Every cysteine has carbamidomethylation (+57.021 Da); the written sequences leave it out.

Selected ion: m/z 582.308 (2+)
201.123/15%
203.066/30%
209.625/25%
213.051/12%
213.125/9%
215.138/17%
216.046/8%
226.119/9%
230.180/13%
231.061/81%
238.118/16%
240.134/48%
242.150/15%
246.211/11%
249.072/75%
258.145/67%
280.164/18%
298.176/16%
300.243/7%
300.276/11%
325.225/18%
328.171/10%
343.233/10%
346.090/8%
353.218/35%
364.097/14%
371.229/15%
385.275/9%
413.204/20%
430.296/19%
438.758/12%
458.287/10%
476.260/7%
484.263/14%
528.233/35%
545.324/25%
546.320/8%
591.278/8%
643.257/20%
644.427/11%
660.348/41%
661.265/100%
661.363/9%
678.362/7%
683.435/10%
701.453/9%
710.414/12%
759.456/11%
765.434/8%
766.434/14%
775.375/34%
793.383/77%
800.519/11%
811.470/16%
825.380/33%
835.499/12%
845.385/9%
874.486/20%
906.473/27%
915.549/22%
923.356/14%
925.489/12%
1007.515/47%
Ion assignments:
  201.123 internal VT
  215.138 internal TI
  230.180 internal K(+4.03)P
  231.061 y2-H2O
  240.134 b3-H2O
  246.211 internal IK(+4.03)
  249.072 y2
  258.145 b3
  280.164 internal PTV-H2O
  298.176 internal PTV
  343.233 a4
  346.090 y3-H2O
  353.218 b4-H2O
  364.097 y3
  371.229 b4
  413.204 internal PTVD
  430.296 internal K(+4.03)PTV
  528.233 internal PTVDD
  643.257 y6-H2O
  661.265 y6
  683.435 b7-H2O
  701.453 b7
  775.375 y7-H2O
  793.383 y7
  800.519 b8
  906.473 y8
  915.549 b9
  1007.515 y9
Peptide: GVTIK(+4.03)PTVDDD, confident, 99%
Mods: a SILAC label on K5; Formula: C49H78[2H]4N12O20; Calculated monoisotopic mass: 1162.6019 Da; Bonds covered: 7 of 10; Observed mass: 1162.601 Da

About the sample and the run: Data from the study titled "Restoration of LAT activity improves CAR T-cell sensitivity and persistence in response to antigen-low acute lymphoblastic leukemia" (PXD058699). Taxon: Homo sapiens. Experimental condition: strain: Jurkat (CD22BBz CAR clone) co-incubated with NALM6; material: cells; time: 15 min co-incubation; extract: phosphopeptides (TiO2 and Fe-NTA enrichment); fraction: high pH fraction 5. The digestion used trypsin. Acquisition: HCD on Q Exactive HF-X.